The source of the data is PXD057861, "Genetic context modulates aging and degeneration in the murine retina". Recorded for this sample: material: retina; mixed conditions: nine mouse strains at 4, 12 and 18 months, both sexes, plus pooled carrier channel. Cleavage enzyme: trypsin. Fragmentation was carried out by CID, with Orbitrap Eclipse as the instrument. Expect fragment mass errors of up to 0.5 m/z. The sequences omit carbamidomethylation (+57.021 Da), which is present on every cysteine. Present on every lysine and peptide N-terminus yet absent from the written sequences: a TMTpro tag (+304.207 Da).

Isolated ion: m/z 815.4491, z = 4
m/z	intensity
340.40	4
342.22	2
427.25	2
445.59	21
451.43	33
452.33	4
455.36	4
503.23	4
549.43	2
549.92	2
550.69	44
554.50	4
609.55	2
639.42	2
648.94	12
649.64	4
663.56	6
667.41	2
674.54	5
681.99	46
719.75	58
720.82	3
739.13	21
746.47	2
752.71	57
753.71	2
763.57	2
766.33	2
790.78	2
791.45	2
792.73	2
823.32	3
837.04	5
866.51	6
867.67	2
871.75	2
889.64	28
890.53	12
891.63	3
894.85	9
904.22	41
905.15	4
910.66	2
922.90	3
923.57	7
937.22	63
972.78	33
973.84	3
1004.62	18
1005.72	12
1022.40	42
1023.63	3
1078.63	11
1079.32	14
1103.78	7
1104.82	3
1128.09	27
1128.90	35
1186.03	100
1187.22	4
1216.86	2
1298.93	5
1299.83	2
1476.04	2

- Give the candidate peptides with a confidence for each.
  DYVDHVSQVEPVDGVVLVDPELVK (prob. 99%)

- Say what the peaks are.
  445.59,y5 2+
451.43,y1
452.33,y1 iso1
663.56,y3
674.54,b9 2+
739.13,b10 2+
837.04,b12 2+
889.64,y5
890.53,y5 iso1
894.85,b13 2+
972.78,b15 2+
1004.62,y6
1005.72,y6 iso1
1022.40,b16 2+
1078.63,b17 2+
1103.78,y7
1128.09,b18 2+
1186.03,b19 2+
1216.86,y8

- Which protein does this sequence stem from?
  S-arrestin (Sag, P20443), residues 31 to 54.

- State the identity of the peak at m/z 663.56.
  The identity of the m/z 663.56 peak is y3: the last 3 residues (LVK), charge 1+.